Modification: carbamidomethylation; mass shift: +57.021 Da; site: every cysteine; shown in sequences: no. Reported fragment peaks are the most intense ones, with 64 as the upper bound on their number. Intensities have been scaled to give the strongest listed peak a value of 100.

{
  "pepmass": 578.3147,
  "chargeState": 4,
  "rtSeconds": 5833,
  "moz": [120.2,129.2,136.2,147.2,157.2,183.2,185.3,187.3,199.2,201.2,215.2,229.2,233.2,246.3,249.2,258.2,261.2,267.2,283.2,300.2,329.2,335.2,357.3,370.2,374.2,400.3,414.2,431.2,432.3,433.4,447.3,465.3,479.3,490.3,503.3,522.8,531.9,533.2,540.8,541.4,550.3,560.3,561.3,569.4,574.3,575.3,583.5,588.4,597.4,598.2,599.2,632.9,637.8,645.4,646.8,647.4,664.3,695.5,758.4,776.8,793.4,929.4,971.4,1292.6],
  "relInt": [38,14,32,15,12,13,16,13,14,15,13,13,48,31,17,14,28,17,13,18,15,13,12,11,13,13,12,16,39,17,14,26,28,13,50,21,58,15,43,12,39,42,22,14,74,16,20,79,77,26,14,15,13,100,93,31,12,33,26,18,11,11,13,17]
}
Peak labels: 120.2 Imm-F | 136.2 Imm-Y | 147.2 y1 | 229.2 y2-NH3 | 246.3 y2 | 267.2 b2 | 357.3 y3-H2O | 414.2 y4-H2O | 432.3 y4 | 490.3 b8^2 | 503.3 y5 | 540.8 b9^2 | 574.3 y6 | 575.3 y6 isotope | 588.4 b10-H2O^2 | 597.4 b10^2 | 645.4 y7 | 646.8 b11^2 | 695.5 b12^2 | 758.4 y8 | 776.8 b13^2 | 1292.6 b11
Peptide call: EHALFMHLTLVPYLAAAGEVK, high
Mass error: +2.4 ppm
Bond coverage: 13 of 20
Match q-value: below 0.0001
Neutral mass: 2309.230 Da

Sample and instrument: The sample was obtained from Salmonella phage SPN3US. Sample details: material: cells; medium: M9CA medium with glucose. The peptides result from digestion with trypsin. Spectrometer: Orbitrap Fusion Lumos. Fragment tolerance: 0.5 m/z.